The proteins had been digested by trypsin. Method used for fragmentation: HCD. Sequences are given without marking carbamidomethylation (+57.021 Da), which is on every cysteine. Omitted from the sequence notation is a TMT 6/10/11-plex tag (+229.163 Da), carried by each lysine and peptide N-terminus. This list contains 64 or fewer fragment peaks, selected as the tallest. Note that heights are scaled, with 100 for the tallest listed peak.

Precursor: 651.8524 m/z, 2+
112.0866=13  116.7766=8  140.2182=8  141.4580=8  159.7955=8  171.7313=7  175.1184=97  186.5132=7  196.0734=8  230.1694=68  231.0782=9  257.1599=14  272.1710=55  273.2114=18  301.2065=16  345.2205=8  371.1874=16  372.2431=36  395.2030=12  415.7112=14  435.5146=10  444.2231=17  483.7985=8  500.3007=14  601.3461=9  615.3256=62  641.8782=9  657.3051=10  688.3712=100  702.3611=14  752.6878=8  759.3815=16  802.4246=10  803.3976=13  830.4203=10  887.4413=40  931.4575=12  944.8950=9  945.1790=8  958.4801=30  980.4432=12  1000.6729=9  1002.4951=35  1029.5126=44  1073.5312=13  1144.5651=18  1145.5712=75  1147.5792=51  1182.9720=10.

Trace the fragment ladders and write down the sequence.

Precursor at m/z 651.8524 and 2+, hence neutral mass 1301.690 Da.

y series, read from the C-terminus, starting from water plus a proton (19.018):
y1 175.1184: +156.1006 = R
y3 345.2205: +170.1021 = a gap consistent with A + V, or G + L/I
y? 601.3461: +256.1256 = a mass that would fit Q + Q
y? 688.3712: +87.0251 = S
y? 803.3976: +115.0264 = D
y? 931.4575: +128.0599 = Q
y? 1002.4951: +71.0376 = A
Gap from the last y ion to MH+: 300.20 = A with the terminal +229.16

b series from the N-terminal end, starting value H+ (1.007):
b1 301.2065: +300.1992 = A with the terminal +229.16
b2 372.2431: +71.0366 = A
b3 500.3007: +128.0576 = Q
b4 615.3256: +115.0249 = D
b5 702.3611: +87.0355 = S
b6 759.3815: +57.0204 = G
b7 830.4203: +71.0388 = A
b8 887.4413: +57.0210 = G
b9 958.4801: +71.0388 = A
b10 1029.5126: +71.0325 = A
Whole peptide (MH+, less water) minus the last b ion: 255.17 = a gap consistent with R + V

From b 1029.5126, y 175.1184 and the neutral mass: 99.07 = V

The matched peptide reads AAQDSGAGAAVR and has a calculated mass of 1301.689 Da.

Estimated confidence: 99%
Assigned peaks:
- 175.1184: y1
- 345.2205: y3
- 601.3461: y7
- 688.3712: y8
- 803.3976: y9
- 931.4575: y10
- 1002.4951: y11
- 301.2065: b1
- 372.2431: b2
- 500.3007: b3
- 615.3256: b4
- 702.3611: b5
- 759.3815: b6
- 830.4203: b7
- 887.4413: b8
- 958.4801: b9
- 1029.5126: b10
- 257.1599: y2-NH3
- 273.2114: a1
- 802.4246: a7
- 112.0866: imm(R-NH3)
- 230.1694: whole tag